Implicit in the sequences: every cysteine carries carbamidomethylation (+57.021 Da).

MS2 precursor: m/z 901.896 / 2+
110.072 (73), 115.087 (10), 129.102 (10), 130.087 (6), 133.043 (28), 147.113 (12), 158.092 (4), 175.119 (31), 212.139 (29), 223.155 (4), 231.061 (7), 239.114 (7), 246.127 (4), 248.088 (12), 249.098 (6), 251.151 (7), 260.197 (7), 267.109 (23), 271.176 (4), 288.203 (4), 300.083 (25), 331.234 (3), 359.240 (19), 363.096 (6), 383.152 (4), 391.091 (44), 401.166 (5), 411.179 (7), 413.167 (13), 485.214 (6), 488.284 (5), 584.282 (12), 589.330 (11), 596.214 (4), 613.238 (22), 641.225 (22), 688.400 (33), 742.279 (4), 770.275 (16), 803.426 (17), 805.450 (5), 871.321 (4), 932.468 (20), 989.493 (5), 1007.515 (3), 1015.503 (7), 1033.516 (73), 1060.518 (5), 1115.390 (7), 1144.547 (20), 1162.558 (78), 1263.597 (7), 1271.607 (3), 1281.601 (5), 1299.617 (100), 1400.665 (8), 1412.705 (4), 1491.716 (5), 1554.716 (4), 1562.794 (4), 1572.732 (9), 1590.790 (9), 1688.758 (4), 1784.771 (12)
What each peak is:
mz,ion
175.12,y1
288.20,y2
359.24,y3
488.28,y4
589.33,y5
688.40,y6
803.43,y7
932.47,y8
1033.52,y9
1162.56,y10
1299.62,y11
1412.71,y12
1572.73,y13
231.06,b2
391.09,b3
770.28,b6
871.32,b7
1115.39,b9
158.09,y1-NH3
271.18,y2-NH3
1015.50,y9-H2O
1144.55,y10-H2O
1281.60,y11-H2O
1554.72,y13-H2O
363.10,a3
742.28,a6
223.16,int(LH-CO)
239.11,int(HE-CO)
249.10,int(HE-H2O)
251.15,int(LH)
267.11,int(HE)
411.18,int(CLH)
110.07,imm H
133.04,imm C(cam)
First choice: DDCLHETEDVTEALR
Estimated confidence: very strong
Modifications: only the fixed ones; Chemical formula: C72H115N21O31S; Calculated monoisotopic mass: 1801.7789 Da; Matched intensity: 71%; Cleavages seen: 13 of 14; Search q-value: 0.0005; Source protein: Cytochrome b-c1 complex subunit 7 (LOC118278790, A0A2H1VNP2); Position in protein: 31-45; Protein's organism: Spodoptera frugiperda; Measured neutral mass: 1801.777 Da; Stretches of unproven order: none

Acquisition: The study's record names Spodoptera frugiperda and Trichoplusia ni. enzyme=trypsin. Fragments with a clear isotope pattern were recalculated as singly charged ions.